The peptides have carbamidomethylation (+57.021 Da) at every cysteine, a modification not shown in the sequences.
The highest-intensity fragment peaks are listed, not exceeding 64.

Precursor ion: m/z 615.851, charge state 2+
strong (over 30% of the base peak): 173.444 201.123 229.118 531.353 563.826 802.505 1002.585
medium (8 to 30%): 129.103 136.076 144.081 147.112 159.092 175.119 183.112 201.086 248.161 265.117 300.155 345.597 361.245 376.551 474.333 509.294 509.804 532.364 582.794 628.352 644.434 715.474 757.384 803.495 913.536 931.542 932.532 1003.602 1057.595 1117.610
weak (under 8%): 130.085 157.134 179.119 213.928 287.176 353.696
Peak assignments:
147.112	y1
248.161	y2
361.245	y3
474.333	y4
531.353	y5
644.434	y6
715.474	y7
802.505	y8
931.542	y9
1002.585	y10
1117.610	y11
229.118	b2
300.155	b3
757.384	b8
129.103	y1-H2O
130.085	y1-NH3
913.536	y9-H2O
201.123	a2
201.086	int. AE
Interpretation: LDAESAIGLLTK
Confidence: almost certain, 99%
Mods: none; Calculated mass: 1229.6867 Da; Bonds covered: 11 of 11; Precursor neutral mass: 1229.687 Da

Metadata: Biological source: Fusobacterium nucleatum subsp. nucleatum ATCC 23726. Experimental condition: strain: ATCC 23726. Protein digestion was performed with trypsin. Acquisition: HCD on Orbitrap Fusion.